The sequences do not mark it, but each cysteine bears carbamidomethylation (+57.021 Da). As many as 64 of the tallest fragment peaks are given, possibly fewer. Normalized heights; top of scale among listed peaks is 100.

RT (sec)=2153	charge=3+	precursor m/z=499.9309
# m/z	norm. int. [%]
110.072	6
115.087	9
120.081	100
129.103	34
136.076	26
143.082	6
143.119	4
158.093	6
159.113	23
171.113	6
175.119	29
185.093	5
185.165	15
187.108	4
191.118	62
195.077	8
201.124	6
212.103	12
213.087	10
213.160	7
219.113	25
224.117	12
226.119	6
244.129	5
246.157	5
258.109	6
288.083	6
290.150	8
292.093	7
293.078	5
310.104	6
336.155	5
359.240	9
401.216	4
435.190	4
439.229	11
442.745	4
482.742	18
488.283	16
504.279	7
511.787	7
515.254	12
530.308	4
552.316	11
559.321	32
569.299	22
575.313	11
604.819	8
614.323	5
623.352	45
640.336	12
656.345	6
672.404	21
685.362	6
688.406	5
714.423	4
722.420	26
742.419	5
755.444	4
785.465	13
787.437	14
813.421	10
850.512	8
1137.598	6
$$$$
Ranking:
1) AFAAN[Deamidated]GDKVAITYR, probability 99%
PTMs: deamidation on N5
Molecular formula: C67H104N18O21
Mass error: +5.7 ppm
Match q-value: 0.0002
Observed mass: 1496.771 Da
Fragment matches:
ion	m/z
y1	175.12
y3	439.23
y4	552.32
y5	623.35
y6	722.42
y7	850.51
y9^2+	511.79
y10	1137.60
y10^2+	569.30
y11^2+	604.82
y12^2+	640.34
b2	219.11
b3	290.15
y1-NH3	158.09
a2	191.12
AA-CO internal	115.09
AA internal	143.08
VA-CO internal	143.12
VA internal	171.11
DK internal	244.13
AAN[Deamidated] internal	258.11
N[Deamidated]GD internal	288.08
imm(F)	120.08
imm(Y)	136.08

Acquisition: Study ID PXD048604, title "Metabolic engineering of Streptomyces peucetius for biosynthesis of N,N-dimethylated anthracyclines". Sample: Streptomyces peucetius subsp. caesius. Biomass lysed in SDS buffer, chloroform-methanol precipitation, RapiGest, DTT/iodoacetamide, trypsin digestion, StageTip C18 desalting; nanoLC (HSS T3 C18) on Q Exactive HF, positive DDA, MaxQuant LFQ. For digestion, trypsin was used. The spectra come from Q Exactive HF, and fragmentation was by HCD.